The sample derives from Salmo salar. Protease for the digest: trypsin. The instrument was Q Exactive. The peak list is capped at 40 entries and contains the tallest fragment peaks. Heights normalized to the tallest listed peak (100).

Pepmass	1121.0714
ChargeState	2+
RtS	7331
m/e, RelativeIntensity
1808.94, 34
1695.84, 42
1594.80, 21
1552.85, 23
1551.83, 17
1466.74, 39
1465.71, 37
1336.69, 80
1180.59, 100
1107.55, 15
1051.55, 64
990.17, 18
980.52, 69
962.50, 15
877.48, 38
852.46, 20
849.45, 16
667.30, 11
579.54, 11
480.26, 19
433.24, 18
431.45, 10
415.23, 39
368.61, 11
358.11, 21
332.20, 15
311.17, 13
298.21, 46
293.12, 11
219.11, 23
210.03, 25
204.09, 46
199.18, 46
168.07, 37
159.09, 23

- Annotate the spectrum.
  - 480.26: y4
- 852.46: y8
- 980.52: y10
- 1051.55: y11
- 1180.59: y12
- 1336.69: y14
- 1465.71: y15
- 1594.80: y16
- 1695.84: y17
- 219.11: b2
- 332.20: b3
- 433.24: b4
- 415.23: b4-H2O

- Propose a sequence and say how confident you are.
  AFLTLTEEGVEAGAATSLAFSR - 99%

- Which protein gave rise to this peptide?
  Plasma protease C1 inhibitor isoform X1 (LOC106609962, A0ABM3F5N5), residues 559 to 580.